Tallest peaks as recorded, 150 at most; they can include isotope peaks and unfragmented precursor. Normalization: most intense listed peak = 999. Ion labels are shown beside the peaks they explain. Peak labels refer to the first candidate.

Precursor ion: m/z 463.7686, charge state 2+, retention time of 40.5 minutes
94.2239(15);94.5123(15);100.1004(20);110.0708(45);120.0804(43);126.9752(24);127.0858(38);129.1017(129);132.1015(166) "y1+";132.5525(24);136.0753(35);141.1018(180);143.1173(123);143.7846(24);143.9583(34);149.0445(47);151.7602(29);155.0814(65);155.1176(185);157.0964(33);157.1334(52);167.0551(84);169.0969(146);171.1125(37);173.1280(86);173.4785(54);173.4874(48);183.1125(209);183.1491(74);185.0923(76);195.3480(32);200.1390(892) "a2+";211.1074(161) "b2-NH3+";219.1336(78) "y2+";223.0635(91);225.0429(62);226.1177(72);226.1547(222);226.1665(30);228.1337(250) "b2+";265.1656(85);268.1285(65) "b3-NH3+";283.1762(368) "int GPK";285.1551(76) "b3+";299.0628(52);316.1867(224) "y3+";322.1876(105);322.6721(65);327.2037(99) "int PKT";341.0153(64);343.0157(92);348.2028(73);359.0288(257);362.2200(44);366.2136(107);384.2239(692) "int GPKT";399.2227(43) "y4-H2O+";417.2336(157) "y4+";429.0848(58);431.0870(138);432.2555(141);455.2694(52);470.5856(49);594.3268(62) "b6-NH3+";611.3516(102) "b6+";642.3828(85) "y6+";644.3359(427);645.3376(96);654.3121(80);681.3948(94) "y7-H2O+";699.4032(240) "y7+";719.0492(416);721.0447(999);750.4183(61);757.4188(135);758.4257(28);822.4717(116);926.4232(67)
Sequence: NLGPKTPSL
Confidence in the match: confident
PTMs: none
Elemental formula: C41H71N11O13
Calculated monoisotopic mass: 925.5233 Da
Precursor mass error: -0.7 ppm
Explained intensity: 38%
Bond coverage: 6 of 8
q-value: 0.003
Protein match: Fibroblast growth factor receptor substrate 2 (FRS2, Q8WU20)
Residues: 371-379
Organism: Homo sapiens

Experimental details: Derived from Homo sapiens. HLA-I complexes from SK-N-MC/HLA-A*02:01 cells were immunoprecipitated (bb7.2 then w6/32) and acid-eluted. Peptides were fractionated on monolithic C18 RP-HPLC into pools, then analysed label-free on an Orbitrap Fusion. Recorded for this sample: run type: fraction series; strain: SK-N-MC expressing HLA-A*02:01; material: cells; health: Ewing sarcoma; treatment: untreated; extract: HLA class I peptides (bb7.2 immunoprecipitation); fraction: 5. The peptides were analyzed without enzymatic digestion. Acquired on Orbitrap Fusion.